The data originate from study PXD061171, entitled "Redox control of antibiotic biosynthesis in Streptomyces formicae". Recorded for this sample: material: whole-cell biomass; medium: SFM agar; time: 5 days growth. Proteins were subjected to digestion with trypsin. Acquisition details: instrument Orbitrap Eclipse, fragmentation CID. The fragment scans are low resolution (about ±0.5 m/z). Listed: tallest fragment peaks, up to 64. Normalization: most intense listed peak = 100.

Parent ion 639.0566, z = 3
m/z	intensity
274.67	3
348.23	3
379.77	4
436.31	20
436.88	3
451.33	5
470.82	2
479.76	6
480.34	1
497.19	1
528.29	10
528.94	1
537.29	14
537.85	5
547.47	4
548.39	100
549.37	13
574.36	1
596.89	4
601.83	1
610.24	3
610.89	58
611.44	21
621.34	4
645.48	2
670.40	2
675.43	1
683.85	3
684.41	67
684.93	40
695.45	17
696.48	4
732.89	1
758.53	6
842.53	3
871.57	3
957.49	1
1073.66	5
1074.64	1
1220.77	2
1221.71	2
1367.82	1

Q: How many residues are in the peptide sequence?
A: 12 residues long.

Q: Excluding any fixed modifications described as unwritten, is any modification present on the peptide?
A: Yes. What should be reported: a TMTpro tag on the N-terminus and a TMTpro tag on K12.

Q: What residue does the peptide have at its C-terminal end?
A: It is lysine (K).

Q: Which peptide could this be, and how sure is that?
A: [TMTpro]-GIVALLSDFFPK[TMTpro]
How sure: confident

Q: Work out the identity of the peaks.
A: 274.67 = y2++ | 348.23 = y3++ | 379.77 = b5++ | 436.31 = b6++ | 451.33 = y1 | 528.29 = b8-H2O++ | 537.29 = b8++ | 548.39 = y2 | 549.37 = y2 13C | 574.36 = b3 | 610.89 = b9++ | 645.48 = b4 | 684.41 = b10++ | 695.45 = y3 | 696.48 = y3 13C | 758.53 = b5 | 842.53 = y4 | 871.57 = b6 | 1073.66 = b8 | 1074.64 = b8 13C | 1220.77 = b9 | 1221.71 = b9 13C | 1367.82 = b10

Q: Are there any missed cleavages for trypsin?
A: Count: 0.